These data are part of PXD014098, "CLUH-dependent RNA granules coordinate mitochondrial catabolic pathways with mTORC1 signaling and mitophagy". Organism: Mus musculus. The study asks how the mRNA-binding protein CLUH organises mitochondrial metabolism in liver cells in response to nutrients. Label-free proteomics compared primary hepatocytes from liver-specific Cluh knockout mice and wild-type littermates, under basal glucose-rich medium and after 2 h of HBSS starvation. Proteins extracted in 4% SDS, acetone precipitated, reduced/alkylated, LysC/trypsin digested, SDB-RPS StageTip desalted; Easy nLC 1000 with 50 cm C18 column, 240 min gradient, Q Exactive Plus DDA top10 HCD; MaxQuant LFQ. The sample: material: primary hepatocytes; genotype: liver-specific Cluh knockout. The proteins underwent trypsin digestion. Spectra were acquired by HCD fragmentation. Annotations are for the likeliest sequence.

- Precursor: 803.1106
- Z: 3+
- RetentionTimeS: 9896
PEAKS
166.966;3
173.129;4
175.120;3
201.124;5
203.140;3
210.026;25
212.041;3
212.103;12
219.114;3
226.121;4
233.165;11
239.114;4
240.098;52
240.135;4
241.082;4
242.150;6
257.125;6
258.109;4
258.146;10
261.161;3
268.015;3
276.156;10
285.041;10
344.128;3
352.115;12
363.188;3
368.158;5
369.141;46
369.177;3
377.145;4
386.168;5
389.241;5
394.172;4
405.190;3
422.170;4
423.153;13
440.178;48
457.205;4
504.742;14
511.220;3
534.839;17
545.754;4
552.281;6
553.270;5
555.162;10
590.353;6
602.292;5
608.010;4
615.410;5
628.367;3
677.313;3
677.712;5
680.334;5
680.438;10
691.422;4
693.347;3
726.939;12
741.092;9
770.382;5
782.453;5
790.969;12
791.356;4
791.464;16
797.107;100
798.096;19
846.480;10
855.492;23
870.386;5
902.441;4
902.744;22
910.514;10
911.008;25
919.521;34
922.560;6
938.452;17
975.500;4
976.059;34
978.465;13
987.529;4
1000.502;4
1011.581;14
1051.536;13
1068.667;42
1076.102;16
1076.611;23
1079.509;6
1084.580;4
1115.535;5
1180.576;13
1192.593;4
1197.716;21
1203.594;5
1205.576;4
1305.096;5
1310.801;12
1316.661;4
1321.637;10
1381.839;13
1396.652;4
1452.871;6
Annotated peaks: y2 +EK (276.156); y3 +L (389.241); y5 +LL (615.410); y9 (1068.667); y9^2+ (534.839); y10 +E (1197.716); y11 +L (1310.801); y12 +A (1381.839); y12^2+ (691.422); y13 +A (1452.871); y13^2+ (726.939); y14^2+ +Q (790.969); y15^2+ +E (855.492); y16^2+ +Q (919.521); y17^2+ +L (976.059); y18^2+ +A (1011.581); y19^2+ +E (1076.102); b2 +QQ (257.125); b3 +E (386.168); b4 +A (457.205); y2-H2O (258.146); y10-H2O^2+ (590.353); y14-NH3^2+ (782.453); y15-H2O^2+ (846.480); y16-H2O^2+ (910.514); y16-NH3^2+ (911.008); b2-H2O (239.114); b2-NH3 (240.098); b3-H2O (368.158); b3-NH3 (369.141); b4-NH3 (440.178); b5-H2O (552.281); b6-H2O (680.334); b10-H2O (1079.509); b11-H2O (1192.593); b12-H2O (1321.637); precursor-H2O^3+ (797.107); int. LQ (242.150); int. QE (258.109); int. PKLDLL (680.438); y14^2+ M+1 (791.464); y19^2+ M+1 (1076.611)
Assignment: QQEALQEQAALEPKLDLLLEK (99%)
Modified residues: none | Matched intensity: 65% | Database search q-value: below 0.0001 | Taxon: Mus musculus | Neutral mass: 2406.310 Da | Residues whose order the peaks leave open: P13-D16, E20-K21